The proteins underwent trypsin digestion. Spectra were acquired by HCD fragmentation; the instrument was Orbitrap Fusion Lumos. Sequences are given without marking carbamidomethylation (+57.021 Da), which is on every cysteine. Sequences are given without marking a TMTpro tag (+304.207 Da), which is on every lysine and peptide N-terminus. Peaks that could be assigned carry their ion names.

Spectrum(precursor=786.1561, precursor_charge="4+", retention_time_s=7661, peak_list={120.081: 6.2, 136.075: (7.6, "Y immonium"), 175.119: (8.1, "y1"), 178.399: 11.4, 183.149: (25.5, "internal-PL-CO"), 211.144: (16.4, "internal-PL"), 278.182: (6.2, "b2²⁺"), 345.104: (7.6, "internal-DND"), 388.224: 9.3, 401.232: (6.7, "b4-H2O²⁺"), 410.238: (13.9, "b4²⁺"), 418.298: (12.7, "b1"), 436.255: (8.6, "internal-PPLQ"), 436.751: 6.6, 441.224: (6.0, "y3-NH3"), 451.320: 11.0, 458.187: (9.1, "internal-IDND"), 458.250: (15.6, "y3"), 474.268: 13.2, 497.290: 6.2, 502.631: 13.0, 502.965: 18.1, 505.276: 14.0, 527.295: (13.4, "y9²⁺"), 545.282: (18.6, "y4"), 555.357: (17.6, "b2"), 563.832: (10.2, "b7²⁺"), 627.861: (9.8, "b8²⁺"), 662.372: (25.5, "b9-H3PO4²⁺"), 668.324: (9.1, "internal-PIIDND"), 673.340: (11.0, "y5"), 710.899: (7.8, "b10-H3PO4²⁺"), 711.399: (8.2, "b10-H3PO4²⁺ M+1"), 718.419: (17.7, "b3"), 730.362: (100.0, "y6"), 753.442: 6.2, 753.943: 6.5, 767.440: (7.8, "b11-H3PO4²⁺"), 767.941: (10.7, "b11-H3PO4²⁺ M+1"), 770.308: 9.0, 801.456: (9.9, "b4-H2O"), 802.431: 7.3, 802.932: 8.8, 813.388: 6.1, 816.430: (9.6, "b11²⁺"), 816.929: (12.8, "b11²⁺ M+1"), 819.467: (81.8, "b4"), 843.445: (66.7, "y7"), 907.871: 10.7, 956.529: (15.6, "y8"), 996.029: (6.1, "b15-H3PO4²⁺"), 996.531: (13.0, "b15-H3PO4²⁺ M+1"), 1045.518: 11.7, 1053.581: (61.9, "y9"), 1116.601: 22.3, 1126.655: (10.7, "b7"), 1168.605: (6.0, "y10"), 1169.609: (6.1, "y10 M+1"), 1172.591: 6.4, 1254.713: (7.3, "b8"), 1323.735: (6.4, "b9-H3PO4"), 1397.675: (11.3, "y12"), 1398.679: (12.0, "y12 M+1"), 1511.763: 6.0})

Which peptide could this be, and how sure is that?
LHYTPPLQS[Phospho]PIIDNDPLLGQSPWR (prob. 99%)

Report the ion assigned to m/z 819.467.
The identity of the m/z 819.467 peak is b4: the first 4 residues (LHYT), charge 1+.

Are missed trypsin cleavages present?
No missed cleavages.

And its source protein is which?
Protein lin-9 homolog (LIN9, Q5TKA1), residues 301 to 324.